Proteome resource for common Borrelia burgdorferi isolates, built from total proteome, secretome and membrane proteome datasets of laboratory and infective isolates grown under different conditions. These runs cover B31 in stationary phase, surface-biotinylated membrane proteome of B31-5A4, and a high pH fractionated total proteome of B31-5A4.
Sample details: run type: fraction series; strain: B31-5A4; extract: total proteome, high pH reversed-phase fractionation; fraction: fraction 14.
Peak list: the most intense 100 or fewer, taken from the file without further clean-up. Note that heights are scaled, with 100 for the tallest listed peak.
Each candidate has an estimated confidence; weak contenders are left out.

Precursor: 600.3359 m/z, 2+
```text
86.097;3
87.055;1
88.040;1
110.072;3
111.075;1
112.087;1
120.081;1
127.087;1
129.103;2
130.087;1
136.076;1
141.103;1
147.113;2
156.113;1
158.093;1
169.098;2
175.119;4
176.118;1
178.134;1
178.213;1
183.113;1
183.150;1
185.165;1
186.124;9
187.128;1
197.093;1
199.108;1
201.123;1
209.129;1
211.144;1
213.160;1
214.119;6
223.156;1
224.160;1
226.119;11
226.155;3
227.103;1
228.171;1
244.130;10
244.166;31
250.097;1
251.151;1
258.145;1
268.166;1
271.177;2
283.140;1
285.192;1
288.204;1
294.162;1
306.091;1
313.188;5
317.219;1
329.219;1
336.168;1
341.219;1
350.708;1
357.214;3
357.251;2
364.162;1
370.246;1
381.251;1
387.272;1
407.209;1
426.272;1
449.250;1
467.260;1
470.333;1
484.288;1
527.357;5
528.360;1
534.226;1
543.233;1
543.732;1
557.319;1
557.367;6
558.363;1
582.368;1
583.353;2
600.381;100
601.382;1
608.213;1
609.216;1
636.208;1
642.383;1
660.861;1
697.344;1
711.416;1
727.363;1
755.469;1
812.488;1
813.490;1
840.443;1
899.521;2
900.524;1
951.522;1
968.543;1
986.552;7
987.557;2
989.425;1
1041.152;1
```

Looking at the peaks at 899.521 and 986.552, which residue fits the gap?
Observed 87.031, residue mass 87.032, matched to serine (S).

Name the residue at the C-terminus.
The residue is lysine (K).

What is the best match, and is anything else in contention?
NVSSGIN(deam)PIGIK [99%]

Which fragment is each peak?
186.124 (a2), 986.552 (y10), 214.119 (b2), 527.357 (y5), 86.097 (imm L/I), 129.103 (y1-H2O), 987.557 (y10 isotope), 147.113 (y1), 899.521 (y9), 812.488 (y8), 317.219 (y3), 381.251 (internal PIGI), 642.383 (y6), 268.166 (internal PIG), 130.087 (y1-NH3), 528.360 (y5 isotope), 900.524 (y9 isotope), 187.128 (a2 isotope), 197.093 (b2-NH3), 813.490 (y8 isotope), 283.140 (b3-H2O), 968.543 (y10-H2O), 755.469 (y7), 258.145 (internal SGI), 87.055 (a1)

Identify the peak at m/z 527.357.
The peak at m/z 527.357 is the ion y5, which here means the last 5 residues (PIGIK), charge 1+.

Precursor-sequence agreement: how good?
A theoretical m/z of 600.3352 puts the error at +1.2 ppm.

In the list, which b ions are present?
b2.

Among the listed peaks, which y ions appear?
y1, y3, y5, y6, y7, y8, y9 and y10.